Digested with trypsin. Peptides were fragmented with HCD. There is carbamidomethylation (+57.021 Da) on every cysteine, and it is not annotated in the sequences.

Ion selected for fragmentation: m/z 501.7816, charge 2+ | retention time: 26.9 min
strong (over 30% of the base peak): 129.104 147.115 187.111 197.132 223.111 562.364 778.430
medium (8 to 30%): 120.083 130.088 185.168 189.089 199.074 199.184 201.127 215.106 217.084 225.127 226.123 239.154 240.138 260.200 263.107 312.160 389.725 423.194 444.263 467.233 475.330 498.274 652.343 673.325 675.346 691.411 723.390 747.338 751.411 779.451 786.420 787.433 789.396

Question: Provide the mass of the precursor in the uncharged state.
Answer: Take the m/z, subtract 1.00728, multiply what remains by 2, and you get 1001.549 Da.

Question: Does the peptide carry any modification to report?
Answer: Yes: cyclisation to pyroglutamate on the N-terminus.

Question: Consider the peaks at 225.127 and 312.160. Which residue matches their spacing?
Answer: They sit 87.033 apart, and that matches serine (S) (residue mass 87.032).

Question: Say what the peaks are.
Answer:
y(1) +K	147.115
y(2) +L	260.200
y(4) +SK	475.330
y(5) +S	562.364
y(6) +E	691.411
y(7)²⁺ +S	389.725
b(2) +(-17.03)-QL	225.127
b(3) +S	312.160
y(1)-H2O	129.104
y(1)-NH3	130.088
b(4)-H2O	423.194
a(2)	197.132

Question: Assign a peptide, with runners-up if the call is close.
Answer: {"(-17.03)-QLSESSKLK": "99%"}

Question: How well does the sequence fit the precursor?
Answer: The m/z calculates to 501.7769, so the error is +9.3 ppm.

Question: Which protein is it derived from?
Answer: C2 domain-containing protein 2 (C2CD2, Q9Y426), residues 495 to 503.

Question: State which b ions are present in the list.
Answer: b2 and b3.